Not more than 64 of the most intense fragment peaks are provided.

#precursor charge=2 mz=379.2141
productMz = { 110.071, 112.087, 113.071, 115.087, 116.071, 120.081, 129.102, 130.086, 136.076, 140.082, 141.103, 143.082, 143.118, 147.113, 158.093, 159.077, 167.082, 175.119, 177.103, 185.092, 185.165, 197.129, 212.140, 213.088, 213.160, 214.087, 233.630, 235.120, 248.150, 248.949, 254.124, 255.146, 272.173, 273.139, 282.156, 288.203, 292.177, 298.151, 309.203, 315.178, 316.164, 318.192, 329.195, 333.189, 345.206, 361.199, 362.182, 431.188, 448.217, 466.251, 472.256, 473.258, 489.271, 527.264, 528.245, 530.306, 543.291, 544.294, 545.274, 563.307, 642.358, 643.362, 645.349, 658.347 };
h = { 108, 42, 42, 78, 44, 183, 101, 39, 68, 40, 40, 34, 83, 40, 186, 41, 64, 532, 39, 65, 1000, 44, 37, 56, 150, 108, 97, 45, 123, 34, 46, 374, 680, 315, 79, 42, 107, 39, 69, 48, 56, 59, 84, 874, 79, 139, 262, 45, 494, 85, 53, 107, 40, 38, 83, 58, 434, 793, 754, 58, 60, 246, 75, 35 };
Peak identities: y1 = 175.12 | y3 = 333.19 | y4 = 448.22 | y5 = 545.27 | y5^2 = 273.14 | b2 = 213.16 | y1-17 = 158.09 | y3-18 = 315.18 | y3-17 = 316.16 | y4-17 = 431.19 | y5-18 = 527.26 | y5-17 = 528.25 | a2 = 185.17 | internal GT = 159.08 | internal PD-28 = 185.09 | internal PD = 213.09 | Imm-R-17 = 112.09
Sequence: VLPDGTR
Confidence: 99%
Next best: none in contention
Modified residues: none
Chemical formula: C32H56N10O11
Theoretical neutral mass: 756.4130 Da
Error: +0.8 ppm
Share of listed intensity explained: 46%
Backbone bonds with an ion: 4 of 6
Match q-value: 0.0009
Observed mass: 756.414 Da

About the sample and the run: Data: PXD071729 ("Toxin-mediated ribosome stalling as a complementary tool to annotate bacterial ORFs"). Taxon: Mycobacterium tuberculosis H37Rv. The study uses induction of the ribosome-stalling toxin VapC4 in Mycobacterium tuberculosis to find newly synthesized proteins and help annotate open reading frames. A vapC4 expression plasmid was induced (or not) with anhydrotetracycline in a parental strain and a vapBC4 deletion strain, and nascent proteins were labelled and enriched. Digestion protease: trypsin. Note that the instrument was Orbitrap Eclipse.